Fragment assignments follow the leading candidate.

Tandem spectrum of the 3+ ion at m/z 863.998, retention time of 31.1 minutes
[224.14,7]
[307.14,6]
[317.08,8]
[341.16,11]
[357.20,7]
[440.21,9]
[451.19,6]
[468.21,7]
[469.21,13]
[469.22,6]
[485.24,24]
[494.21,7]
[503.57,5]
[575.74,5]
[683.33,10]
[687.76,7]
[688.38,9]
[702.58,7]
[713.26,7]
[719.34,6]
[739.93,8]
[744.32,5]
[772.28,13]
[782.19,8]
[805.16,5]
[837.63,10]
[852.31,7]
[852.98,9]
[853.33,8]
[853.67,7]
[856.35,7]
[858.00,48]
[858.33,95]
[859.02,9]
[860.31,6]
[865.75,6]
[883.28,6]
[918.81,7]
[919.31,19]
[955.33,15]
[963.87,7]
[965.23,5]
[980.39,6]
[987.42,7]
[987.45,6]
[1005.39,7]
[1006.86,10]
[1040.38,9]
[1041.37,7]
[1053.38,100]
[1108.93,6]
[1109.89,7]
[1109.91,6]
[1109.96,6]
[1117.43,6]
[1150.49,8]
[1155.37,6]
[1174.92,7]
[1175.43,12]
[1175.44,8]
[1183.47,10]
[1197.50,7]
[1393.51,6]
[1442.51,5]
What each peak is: 307.14 = y2 +C[Carbamidomethyl]K | 744.32 = y5 +NHW | 987.42 = y8 +DAG | 494.21 = y8(2+) | 1150.49 = y9 +Y | 575.74 = y9(2+) | 1393.51 = y10 +Y[Phospho] | 883.28 = y12(2+) +Y[Phospho]E | 918.81 = y13(2+) +A | 1053.38 = y16(2+) +PTA | 1117.43 = y17(2+) +Q | 1174.92 = y18(2+) +D | 485.24 = b4 | 683.33 = b6 +PT | 1197.50 = b10 | 224.14 = b2-H2O | 468.21 = b4-NH3 | 1040.38 = b17-H2O(2+) | 858.00 = precursor-H2O(3+) | 858.33 = precursor-NH3(3+) | 1175.43 = y18(2+) 13C
Sequence: QLDQPTAAY[Phospho]EY[Phospho]YDAGNHWC[Carbamidomethyl]K, 0.75 or QLDQPTAAY[Phospho]EYY[Phospho]DAGNHWC[Carbamidomethyl]K, 0.20
Too few site-determining ions to place the modification firmly.
Protein: Zinc finger protein 318 (ZNF318, Q5VUA4) | Residues: 1050-1069

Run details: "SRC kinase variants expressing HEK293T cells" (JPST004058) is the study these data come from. The sample material stems from Homo sapiens. The sample: strain: HEK293T; material: cell lysate; extract: TiO2 phosphopeptide enrichment. The enzyme used for digestion was trypsin.